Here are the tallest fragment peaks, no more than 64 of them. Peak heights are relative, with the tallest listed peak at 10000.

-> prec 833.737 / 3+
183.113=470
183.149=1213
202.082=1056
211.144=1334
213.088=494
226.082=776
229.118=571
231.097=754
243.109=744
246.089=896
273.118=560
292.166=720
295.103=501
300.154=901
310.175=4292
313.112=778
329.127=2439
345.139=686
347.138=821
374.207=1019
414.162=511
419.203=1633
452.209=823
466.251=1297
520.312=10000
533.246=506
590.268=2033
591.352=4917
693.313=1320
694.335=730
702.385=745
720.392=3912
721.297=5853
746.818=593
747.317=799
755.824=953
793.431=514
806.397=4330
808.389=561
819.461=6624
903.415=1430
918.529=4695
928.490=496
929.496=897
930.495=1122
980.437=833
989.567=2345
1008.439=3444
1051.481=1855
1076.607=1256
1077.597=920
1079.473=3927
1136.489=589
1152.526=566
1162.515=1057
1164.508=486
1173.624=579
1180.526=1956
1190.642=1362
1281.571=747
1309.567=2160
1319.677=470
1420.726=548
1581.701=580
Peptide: RFDNGMIC[+71.0371]ATENSAVVEAPIYK
Chance of being right: 0.75
Fragment annotation: 310.175 is y2, 520.312 is y4, 591.352 is y5, 720.392 is y6, 819.461 is y7, 918.529 is y8, 989.567 is y9, 1076.607 is y10, 1190.642 is y11, 1319.677 is y12, 1420.726 is y13, 694.335 is y19(3+), 419.203 is b3, 533.246 is b4, 590.268 is b5, 1008.439 is b8, 1079.473 is b9, 1180.526 is b10, 1309.567 is b11, 755.824 is b13(2+), 292.166 is y2-18, 702.385 is y6-18, 1173.624 is y11-17, 1162.515 is b10-18, 746.818 is b13-18(2+), 747.317 is b13-17(2+), 980.437 is a8, 1051.481 is a9, 1152.526 is a10, 1281.571 is a11, 183.149 is internal PI-28, 202.082 is internal NS, 211.144 is internal PI, 213.088 is internal TE-18, 229.118 is internal VE, 231.097 is internal TE, 246.089 is internal C[+71.0371]A, 273.118 is internal NSA, 300.154 is internal VEA, 329.127 is internal C[+71.0371]AT-18, 345.139 is internal TEN, 347.138 is internal C[+71.0371]AT, 374.207 is internal PIY

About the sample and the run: Source species: Streptococcus mutans serotype C. Recorded for this sample: material: cytoplasmic membrane; medium: Terleckyj defined medium; genotype: srtA deletion. Proteolysis: trypsin. MS instrument: Q Exactive HF.